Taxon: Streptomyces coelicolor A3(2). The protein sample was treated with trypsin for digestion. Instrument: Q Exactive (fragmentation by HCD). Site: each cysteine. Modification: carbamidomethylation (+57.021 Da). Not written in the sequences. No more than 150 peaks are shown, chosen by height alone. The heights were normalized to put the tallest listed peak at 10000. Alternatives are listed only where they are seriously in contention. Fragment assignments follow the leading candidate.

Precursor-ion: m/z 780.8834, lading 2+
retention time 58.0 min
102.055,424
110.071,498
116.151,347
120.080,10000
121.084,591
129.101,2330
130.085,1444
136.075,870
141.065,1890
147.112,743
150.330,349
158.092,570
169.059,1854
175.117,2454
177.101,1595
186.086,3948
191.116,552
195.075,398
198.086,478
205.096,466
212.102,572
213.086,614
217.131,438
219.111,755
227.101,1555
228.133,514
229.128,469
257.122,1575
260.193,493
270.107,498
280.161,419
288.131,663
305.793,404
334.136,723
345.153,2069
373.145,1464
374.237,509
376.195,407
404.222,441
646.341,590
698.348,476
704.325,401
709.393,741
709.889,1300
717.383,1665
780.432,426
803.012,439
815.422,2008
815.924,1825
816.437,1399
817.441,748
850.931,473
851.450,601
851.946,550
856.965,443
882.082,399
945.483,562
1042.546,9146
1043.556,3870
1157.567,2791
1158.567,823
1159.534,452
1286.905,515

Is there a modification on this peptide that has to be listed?
None.

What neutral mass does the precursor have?
Computed: 1559.752 Da. Method: (m/z − 1.00728) × 2.

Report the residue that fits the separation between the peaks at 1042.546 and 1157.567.
The interval measures 115.021 and matches aspartate (D), residue mass 115.027.

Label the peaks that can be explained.
- y1, 175.117
- y4, 404.222
- y6, 646.341
- y7, 717.383
- y9, 945.483
- y10, 1042.546
- y11, 1157.567
- b3, 186.086
- b4, 257.122
- y2-NH3, 229.128
- a3, 158.092
- internal AF-CO, 191.116
- internal DP, 213.086
- internal AF, 219.111
- internal PE, 227.101
- internal AFD, 334.136
- Imm-E, 102.055
- Imm-F, 120.080
- Imm-F isotope, 121.084
- y10 isotope, 1043.556
- y11 isotope, 1158.567

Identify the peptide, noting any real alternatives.
GGAAFDPEVAEITGAR (confidence 0.99)

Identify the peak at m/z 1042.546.
The peak at m/z 1042.546 is y10: the last 10 residues (PEVAEITGAR), charge 1+.

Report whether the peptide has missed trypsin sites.
It has none.